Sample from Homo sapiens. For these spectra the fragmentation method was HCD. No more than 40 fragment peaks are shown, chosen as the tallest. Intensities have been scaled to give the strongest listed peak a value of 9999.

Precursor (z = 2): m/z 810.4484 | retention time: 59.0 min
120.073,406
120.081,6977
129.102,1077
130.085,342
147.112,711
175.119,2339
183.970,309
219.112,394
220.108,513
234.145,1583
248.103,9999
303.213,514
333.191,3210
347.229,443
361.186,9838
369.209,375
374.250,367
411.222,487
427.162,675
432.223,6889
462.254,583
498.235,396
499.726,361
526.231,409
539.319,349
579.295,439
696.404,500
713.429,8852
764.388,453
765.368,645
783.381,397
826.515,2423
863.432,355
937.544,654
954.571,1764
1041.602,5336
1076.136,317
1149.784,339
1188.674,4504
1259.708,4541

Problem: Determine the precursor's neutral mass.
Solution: 1618.882 Da, found by subtracting 1.00728 from the m/z and multiplying the difference by 2.

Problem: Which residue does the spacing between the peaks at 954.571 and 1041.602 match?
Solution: The step is 87.031; serine (S) has residue mass 87.032 and matches it.

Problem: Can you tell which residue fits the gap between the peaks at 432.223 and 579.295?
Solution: The interval measures 147.072 and matches phenylalanine (F), residue mass 147.068.

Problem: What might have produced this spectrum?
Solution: {"(carb)-GFIAFSQIPELAKR": 0.99}

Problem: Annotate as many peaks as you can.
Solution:
175.119 → y1
303.213 → y2
374.250 → y3
713.429 → y6
826.515 → y7
954.571 → y8
1041.602 → y9
1188.674 → y10
1259.708 → y11
248.103 → b2
361.186 → b3
432.223 → b4
579.295 → b5
696.404 → y6-NH3
937.544 → y8-NH3
220.108 → a2
333.191 → a3
219.112 → internal AF
411.222 → internal PELA
539.319 → internal PELAK
120.081 → F immonium

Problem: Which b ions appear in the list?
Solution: b2, b3, b4 and b5.

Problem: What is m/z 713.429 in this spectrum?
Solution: Ion: y6. m/z: 713.429. Corresponds to the last 6 residues (PELAKR), charge 1+.

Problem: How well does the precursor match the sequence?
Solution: The mass error is -0.5 ppm, as the calculated m/z is 810.4488.